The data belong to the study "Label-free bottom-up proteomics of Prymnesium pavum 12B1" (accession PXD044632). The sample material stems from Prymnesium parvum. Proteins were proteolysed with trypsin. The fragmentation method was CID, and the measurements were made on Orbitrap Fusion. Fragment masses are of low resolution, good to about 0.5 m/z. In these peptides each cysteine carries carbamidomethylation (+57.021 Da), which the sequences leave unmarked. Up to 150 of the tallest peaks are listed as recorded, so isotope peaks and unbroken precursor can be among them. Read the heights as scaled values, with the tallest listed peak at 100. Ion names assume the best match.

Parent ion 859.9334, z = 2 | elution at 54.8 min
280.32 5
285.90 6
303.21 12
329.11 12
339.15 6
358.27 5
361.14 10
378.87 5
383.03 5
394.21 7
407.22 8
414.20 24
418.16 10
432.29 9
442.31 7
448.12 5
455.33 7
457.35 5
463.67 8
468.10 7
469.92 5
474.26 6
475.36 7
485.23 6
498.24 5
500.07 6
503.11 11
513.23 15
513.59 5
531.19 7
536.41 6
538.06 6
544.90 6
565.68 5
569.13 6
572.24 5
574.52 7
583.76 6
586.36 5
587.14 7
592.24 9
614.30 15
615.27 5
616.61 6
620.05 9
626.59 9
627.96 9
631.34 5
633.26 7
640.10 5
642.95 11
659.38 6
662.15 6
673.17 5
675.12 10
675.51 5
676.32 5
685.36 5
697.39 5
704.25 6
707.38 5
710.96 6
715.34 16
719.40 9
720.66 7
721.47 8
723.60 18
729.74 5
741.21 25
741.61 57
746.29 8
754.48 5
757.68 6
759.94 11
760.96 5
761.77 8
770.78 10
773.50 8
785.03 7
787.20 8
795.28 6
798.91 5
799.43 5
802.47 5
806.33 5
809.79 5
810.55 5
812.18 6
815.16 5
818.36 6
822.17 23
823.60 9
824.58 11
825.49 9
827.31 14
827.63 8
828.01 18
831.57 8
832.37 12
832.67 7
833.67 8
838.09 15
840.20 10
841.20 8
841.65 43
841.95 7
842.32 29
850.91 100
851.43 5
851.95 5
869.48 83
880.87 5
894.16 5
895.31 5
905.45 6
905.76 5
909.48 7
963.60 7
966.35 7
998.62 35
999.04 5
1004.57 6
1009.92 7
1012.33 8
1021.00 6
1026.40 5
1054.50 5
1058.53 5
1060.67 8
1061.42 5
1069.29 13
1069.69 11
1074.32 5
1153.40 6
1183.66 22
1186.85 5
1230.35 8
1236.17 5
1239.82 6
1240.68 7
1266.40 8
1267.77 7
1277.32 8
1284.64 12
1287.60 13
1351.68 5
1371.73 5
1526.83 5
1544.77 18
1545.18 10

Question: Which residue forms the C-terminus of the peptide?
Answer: Arginine (R).

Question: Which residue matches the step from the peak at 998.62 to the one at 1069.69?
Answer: gap=71.07; residue=alanine (A); residue mass=71.04

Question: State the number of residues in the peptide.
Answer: Peptide length = 16 residues.

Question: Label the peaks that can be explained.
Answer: 361.14 y3, 407.22 a4, 414.20 y4-H2O, 432.29 y4, 513.23 y5-H2O, 531.19 y5, 592.24 y11++, 633.26 b6-NH3, 642.95 y12++, 704.25 b7-NH3, 741.61 y7, 759.94 y14++, 832.37 b8-H2O, 850.91 p-H2O++, 869.48 y8, 998.62 y9, 1058.53 b10-NH3, 1069.69 y10, 1183.66 y11, 1284.64 y12, 1287.60 b12, 1371.73 y13, 1526.83 b15-H2O, 1544.77 b15

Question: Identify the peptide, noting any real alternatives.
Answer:
  EAFSTNAEKPLVAADR, 99%

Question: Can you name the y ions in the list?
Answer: y3, y4, y5, y7, y8, y9, y10, y11, y12, y13 and y14.

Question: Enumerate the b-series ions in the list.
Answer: b12 and b15.